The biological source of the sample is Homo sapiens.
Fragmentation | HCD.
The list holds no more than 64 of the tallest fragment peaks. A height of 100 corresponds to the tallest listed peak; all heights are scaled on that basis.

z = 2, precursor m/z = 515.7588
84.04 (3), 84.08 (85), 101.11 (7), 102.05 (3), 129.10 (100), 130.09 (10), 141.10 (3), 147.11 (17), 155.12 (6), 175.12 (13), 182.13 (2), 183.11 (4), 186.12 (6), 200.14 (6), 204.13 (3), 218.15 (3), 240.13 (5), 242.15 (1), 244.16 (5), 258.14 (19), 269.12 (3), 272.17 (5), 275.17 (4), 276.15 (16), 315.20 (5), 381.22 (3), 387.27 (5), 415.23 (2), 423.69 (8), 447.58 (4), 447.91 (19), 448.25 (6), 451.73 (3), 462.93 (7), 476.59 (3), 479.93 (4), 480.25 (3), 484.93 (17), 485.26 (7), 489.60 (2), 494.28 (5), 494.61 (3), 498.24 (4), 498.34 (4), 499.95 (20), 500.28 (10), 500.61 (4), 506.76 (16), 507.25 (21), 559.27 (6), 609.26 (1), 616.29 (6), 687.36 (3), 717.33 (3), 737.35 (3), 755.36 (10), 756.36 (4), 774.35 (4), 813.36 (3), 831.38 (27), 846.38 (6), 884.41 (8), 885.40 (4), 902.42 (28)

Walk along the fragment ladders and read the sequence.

The uncharged mass of the precursor at m/z 515.7588 (2+) is 1029.503 Da.

y series read C-terminus first; origin at water plus a proton (19.018):
y1 147.11: +128.09 = K
y2 276.15: +129.04 = E
y 559.27: +283.12 = a gap that could be P + W
y 616.29: +57.02 = G
y 717.33: +101.04 = T
y 774.35: +57.02 = G
y 831.38: +57.03 = G
y 902.42: +71.04 = A
From the final y ion to the full peptide (MH+): 128.09 = K

Start at 1.007 (a proton) and follow the b series from the N-terminus:
b2 200.14: +199.13 = a gap that could be A + K
b 415.23: +215.09 = a gap that could be N + T, or Q + S
b 755.36: +340.13 = an open gap
b 884.41: +129.05 = E
Spacing between the final b ion and MH+ minus water: 128.09 = K

These singly charged ions give only part of the sequence: KAGGTG{283.12}EK.

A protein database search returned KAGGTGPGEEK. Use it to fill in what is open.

Gap 283.12 -> PGE (283.117)
Calculated mass 1029.509 Da; observed 1029.503 Da.

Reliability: very high, 99%
Ions assigned:
  129.10 y1-H2O+
  84.08 K-NH3 immonium
  902.42 y10+
  831.38 y9+
  507.25 prec-NH3++
  258.14 y2-H2O+
  147.11 y1+
  506.76 prec-H2O++
  276.15 y2+
  130.09 y1-NH3+
  755.36 b9+
  884.41 b10+
  101.11 a1+
  200.14 b2+
  616.29 y6+
  559.27 y5+
  240.13 b3-NH3+
  183.11 b2-NH3+
  756.36 y8-H2O+
  774.35 y8+
  717.33 y7+
  102.05 E immonium
  84.04 E-H2O immonium
  813.36 y9-H2O+
  737.35 b9-H2O+
  415.23 b5+
  182.13 b2-H2O+